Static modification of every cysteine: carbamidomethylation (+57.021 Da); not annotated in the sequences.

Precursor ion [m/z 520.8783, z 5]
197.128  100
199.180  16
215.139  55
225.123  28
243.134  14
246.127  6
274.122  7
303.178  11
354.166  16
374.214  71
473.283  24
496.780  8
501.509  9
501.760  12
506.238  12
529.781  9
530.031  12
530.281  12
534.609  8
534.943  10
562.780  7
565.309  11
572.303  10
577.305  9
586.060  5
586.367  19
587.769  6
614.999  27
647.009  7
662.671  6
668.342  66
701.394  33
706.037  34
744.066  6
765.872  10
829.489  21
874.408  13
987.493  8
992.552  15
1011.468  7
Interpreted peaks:
m/z 303.178: y2
m/z 374.214: y3
m/z 473.283: y4
m/z 586.367: y5
m/z 701.394: y6
m/z 829.489: y7
m/z 992.552: y8
m/z 496.780: y8 2+
m/z 565.309: y9 2+
m/z 577.305: y14 3+
m/z 614.999: y15 3+
m/z 668.342: y16 3+
m/z 706.037: y17 3+
m/z 243.134: b2
m/z 225.123: b2-H2O
m/z 354.166: b3-H2O
m/z 215.139: a2
m/z 246.127: internal LC-CO
m/z 274.122: internal LC
Call: ELELLCLDRDTLHYKDLVAQR
Reliability: very high, 99%
Runners-up: -
Mods: only the fixed ones
Molecular formula: C113H186N32O36S
Mass error: +4.7 ppm
Matched intensity: 63%
Bond coverage: 13 of 20
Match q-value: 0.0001
Measured neutral mass: 2599.355 Da

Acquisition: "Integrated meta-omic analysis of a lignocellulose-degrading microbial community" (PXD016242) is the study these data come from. Recorded for this sample: organism: SEM1b microbial consortium (Ruminiclostridium thermocellum, Coprothermobacter proteolyticus, Methanothermobacter thermautotrophicus and others); material: cells from culture; medium: spruce cellulose medium; time: 23 h. The peptides come from proteins digested with trypsin. Fragment spectra were generated by HCD and measured on Q Exactive.